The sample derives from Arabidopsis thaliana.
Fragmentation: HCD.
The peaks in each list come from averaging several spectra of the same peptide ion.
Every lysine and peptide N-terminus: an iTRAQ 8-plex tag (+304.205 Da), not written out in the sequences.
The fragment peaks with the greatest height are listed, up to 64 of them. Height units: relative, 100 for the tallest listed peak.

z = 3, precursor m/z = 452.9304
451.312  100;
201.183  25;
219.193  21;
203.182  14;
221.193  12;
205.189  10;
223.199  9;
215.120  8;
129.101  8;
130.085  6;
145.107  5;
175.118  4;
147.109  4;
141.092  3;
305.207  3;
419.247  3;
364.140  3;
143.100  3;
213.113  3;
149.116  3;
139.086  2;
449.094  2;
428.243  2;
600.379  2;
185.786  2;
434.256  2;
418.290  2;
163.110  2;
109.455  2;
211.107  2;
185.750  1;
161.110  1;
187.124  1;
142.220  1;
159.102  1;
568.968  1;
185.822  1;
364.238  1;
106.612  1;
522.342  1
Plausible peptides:
#1 NMVDAAK [0.98]
Theoretical neutral mass: 1355.7692 Da; Share of listed intensity explained: 39%; Cleavages seen: 3 of 6
Fragment matches:
451.312  100 <y1>;
201.183  25 <none>;
219.193  21 <none>;
203.182  14 <none>;
221.193  12 <none>;
205.189  10 <none>;
223.199  9 <none>;
215.120  8 <none>;
129.101  8 <none>;
130.085  6 <none>;
145.107  5 <none>;
175.118  4 <none>;
147.109  4 <none>;
141.092  3 <none>;
305.207  3 <tag ion>;
419.247  3 <b1>;
364.140  3 <none>;
143.100  3 <none>;
213.113  3 <none>;
149.116  3 <none>;
139.086  2 <none>;
449.094  2 <none>;
428.243  2 <none>;
600.379  2 <none>;
185.786  2 <none>;
434.256  2 <none>;
418.290  2 <none>;
163.110  2 <none>;
109.455  2 <none>;
211.107  2 <none>;
185.750  1 <none>;
161.110  1 <none>;
187.124  1 <none>;
142.220  1 <none>;
159.102  1 <none>;
568.968  1 <none>;
185.822  1 <none>;
364.238  1 <none>;
106.612  1 <none>;
522.342  1 <y2>